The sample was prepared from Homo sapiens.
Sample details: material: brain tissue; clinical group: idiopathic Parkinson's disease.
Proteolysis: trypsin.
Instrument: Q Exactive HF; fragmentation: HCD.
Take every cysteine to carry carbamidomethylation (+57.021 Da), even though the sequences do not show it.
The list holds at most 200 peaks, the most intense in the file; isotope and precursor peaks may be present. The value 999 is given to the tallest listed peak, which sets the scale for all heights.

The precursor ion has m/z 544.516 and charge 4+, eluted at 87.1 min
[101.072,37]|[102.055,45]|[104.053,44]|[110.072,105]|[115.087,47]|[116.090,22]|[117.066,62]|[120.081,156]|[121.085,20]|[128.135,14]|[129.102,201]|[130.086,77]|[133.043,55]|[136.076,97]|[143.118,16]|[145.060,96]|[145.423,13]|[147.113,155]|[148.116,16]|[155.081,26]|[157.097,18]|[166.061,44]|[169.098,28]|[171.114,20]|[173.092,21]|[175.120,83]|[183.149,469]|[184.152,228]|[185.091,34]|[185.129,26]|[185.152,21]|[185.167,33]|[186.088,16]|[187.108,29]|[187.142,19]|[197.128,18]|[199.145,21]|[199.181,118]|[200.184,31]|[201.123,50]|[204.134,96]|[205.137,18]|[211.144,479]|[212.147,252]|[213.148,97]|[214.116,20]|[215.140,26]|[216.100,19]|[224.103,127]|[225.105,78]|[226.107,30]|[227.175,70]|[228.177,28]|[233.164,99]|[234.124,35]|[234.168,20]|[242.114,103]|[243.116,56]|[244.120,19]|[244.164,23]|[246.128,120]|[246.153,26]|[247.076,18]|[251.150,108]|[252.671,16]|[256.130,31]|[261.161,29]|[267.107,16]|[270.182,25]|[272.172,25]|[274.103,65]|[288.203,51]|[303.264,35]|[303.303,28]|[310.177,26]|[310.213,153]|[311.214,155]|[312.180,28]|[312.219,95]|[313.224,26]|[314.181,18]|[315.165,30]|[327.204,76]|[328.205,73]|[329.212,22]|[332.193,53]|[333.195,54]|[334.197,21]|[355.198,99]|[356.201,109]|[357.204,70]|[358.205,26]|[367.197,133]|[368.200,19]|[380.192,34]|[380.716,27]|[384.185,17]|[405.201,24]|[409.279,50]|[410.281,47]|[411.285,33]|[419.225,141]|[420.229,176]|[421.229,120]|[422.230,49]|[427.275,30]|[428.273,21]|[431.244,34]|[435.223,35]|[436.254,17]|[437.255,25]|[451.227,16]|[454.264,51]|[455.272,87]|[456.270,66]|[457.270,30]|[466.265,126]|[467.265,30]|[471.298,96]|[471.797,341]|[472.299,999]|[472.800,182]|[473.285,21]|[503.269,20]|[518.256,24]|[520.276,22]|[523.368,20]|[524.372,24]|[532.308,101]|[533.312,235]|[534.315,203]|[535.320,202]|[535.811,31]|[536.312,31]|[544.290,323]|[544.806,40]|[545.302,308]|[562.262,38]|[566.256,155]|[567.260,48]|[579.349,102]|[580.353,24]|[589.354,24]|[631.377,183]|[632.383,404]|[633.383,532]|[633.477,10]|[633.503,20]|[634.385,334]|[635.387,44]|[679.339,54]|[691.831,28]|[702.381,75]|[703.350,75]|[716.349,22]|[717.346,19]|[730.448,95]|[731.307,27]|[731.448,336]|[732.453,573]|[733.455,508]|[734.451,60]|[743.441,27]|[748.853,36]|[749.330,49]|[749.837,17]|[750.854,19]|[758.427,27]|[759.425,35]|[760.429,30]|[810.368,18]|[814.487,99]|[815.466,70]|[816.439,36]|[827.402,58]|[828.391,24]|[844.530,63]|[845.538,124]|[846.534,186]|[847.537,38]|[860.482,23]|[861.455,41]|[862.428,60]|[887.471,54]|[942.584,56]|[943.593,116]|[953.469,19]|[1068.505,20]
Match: IHEADINADKDCDVLVGYK - 0.90
Molecular formula: C93H147N25O33S
Calculated mass: 2174.0314 Da
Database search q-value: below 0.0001
Measured neutral mass: 2174.035 Da
Fragment ions:
mz,ion
147.113,y1 +K
310.177,y2 +Y
367.197,y3 +G
466.265,y4 +V
579.349,y5 +L
953.469,y8 +CDV
1068.505,y9 +D
691.831,y12++ +ADK
748.853,y13++ +N
251.150,b2 +IH
380.192,b3 +E
451.227,b4 +A
566.256,b5 +D
679.339,b6 +I
129.102,y1-H2O
130.086,y1-NH3
102.055,imm(E)
110.072,imm(H)
133.043,imm(C(cam))
136.076,imm(Y)
148.116,y1 M+1
368.200,y3 M+1
467.265,y4 M+1
567.260,b5 M+1
580.353,y5 M+1